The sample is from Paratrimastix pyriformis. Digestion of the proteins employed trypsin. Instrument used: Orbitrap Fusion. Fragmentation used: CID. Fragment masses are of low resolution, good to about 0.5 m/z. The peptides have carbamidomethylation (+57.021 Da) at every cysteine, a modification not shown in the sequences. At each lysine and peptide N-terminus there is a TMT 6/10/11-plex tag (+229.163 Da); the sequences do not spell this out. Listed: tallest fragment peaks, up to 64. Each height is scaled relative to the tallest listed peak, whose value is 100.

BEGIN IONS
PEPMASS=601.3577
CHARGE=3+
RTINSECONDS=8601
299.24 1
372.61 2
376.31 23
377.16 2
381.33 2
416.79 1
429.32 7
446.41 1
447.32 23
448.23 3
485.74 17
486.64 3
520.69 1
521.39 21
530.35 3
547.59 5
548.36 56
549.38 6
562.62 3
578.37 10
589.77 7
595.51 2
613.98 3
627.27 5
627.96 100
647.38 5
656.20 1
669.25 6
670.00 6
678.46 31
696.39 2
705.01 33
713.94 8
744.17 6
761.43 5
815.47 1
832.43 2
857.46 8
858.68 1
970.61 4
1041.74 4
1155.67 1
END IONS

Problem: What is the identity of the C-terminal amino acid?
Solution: Lysine, K.

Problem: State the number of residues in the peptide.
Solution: It has 12 residues.

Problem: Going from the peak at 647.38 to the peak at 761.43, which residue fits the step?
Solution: The gap amounts to 114.05; the matching residue is asparagine (N) at residue mass 114.04.

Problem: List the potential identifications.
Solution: AWEQILANVTAK
Conf.: high, 99%

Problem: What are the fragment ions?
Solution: 376.31 is y1+; 447.32 is y2+; 548.36 is y3+; 647.38 is y4+; 761.43 is y5+; 832.43 is y6+; 857.46 is b5+; 970.61 is b6+; 485.74 is b6++; 521.39 is b7++; 1155.67 is b8+; 578.37 is b8++; 627.96 is b9++; 678.46 is b10++; 713.94 is b11++; 705.01 is b11-H2O++; 595.51 is parent-H2O+++; 377.16 is y1+ 13C; 448.23 is y2+ 13C; 549.38 is y3+ 13C

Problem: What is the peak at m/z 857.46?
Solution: The m/z 857.46 peak is b5+, meaning the first 5 residues (AWEQI), charge 1+.